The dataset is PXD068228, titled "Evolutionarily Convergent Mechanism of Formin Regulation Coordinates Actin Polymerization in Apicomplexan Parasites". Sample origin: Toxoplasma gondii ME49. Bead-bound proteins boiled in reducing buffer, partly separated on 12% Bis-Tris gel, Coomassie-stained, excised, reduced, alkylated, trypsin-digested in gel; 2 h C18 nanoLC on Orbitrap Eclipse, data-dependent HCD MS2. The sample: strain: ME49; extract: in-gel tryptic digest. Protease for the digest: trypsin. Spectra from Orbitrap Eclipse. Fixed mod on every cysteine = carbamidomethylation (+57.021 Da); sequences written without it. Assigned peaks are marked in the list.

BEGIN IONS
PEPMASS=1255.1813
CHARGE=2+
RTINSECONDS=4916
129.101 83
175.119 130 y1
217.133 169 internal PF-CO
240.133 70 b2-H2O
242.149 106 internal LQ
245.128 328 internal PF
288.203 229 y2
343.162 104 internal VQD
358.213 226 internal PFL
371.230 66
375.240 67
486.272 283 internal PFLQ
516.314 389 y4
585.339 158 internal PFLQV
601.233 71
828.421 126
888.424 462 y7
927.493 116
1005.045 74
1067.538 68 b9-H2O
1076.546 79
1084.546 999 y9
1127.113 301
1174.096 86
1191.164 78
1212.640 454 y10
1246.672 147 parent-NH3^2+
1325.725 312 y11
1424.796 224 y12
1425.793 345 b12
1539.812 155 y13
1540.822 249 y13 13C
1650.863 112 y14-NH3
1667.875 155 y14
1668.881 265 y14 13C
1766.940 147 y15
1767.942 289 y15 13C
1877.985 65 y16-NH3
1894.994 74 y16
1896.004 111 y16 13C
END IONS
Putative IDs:
#1 EKPFLQVQDVIKPVPCDVEIR	0.99
Mods: only the fixed ones; Mass error: +2.8 ppm; Matched intensity: 86%; Source protein: Alveolin domain containing intermediate filament IMC1 (ALV1, A0A125YFV7); Precursor neutral mass: 2508.348 Da; Residues the ladder does not order: E1-L5, P13-V14, P15-D17, V18-E19